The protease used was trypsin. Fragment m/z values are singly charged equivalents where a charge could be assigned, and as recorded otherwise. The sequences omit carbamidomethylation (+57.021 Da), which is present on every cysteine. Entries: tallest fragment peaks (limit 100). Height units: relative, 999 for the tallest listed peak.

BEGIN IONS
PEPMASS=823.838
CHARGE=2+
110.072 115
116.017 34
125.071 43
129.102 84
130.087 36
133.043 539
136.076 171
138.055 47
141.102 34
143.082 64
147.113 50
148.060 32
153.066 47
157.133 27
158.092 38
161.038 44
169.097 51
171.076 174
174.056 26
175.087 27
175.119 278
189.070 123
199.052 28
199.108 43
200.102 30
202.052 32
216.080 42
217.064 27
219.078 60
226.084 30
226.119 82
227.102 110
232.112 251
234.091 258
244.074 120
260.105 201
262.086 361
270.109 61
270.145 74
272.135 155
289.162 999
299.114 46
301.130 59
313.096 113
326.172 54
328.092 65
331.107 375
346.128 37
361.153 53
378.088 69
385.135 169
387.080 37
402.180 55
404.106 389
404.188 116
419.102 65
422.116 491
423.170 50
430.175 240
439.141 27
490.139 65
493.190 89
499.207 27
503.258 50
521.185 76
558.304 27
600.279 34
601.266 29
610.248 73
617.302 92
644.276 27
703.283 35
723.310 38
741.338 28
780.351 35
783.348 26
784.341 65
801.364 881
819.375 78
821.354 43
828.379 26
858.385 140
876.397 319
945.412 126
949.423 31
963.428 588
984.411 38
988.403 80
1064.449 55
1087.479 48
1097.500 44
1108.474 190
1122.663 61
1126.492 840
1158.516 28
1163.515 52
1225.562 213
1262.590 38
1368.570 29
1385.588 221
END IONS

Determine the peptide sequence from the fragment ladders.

With m/z 823.838 and charge 2+, the precursor has a neutral mass of 1645.661 Da.

The y series is read from the C-terminus and starts from water plus a proton (19.018):
y1 175.119: +156.101 = R
y2 289.162: +114.043 = N
y3 404.188: +115.026 = D
y4 503.258: +99.070 = V
y5 617.302: +114.044 = N
y? 819.375: +202.073 = a gap consistent with A + M, or D + S
y? 876.397: +57.022 = G
y? 963.428: +87.031 = S
y? 1126.492: +163.064 = Y
y? 1225.562: +99.070 = V
y? 1385.588: +160.026 = C(+57.02)
What is left from the last y ion to MH+: 261.08 = a gap consistent with C(+57.02) + T, or M(+15.99) + N

With a proton (1.007) as the starting point, the b ladder from the N-terminus reads:
b2 262.086: +261.079 = a gap consistent with C(+57.02) + T, or M(+15.99) + N
b3 422.116: +160.030 = C(+57.02)
b4 521.185: +99.069 = V

Combined: <261.079>CVYSG<202.073>NVDNR. These steps give only the mass of each gap.

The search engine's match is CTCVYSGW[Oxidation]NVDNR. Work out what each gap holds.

261.079 Da is C[Carbamidomethyl]T, whose residues add up to 261.078.
202.073 Da is W[Oxidation], whose residues add up to 202.074.
Its calculated mass is 1645.661 Da, and the precursor gives 1645.661.

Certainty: probable, 90%
Annotation: 133.043: a1, 136.076: Y immonium, 158.092: y1-NH3, 175.119: y1, 232.112: internal CV-CO, 234.091: a2, 244.074: b2-H2O, 260.105: internal CV, 262.086: b2, 272.135: y2-NH3, 289.162: y2, 361.153: internal TCV, 404.106: b3-H2O, 404.188: y3, 422.116: b3, 423.170: internal CVY, 493.190: a4, 503.258: y4, 521.185: b4, 600.279: y5-NH3, 617.302: y5, 801.364: y6-H2O, 819.375: y6, 858.385: y7-H2O, 876.397: y7, 945.412: y8-H2O, 963.428: y8, 1108.474: y9-H2O, 1126.492: y9, 1225.562: y10, 1368.570: y11-NH3, 1385.588: y11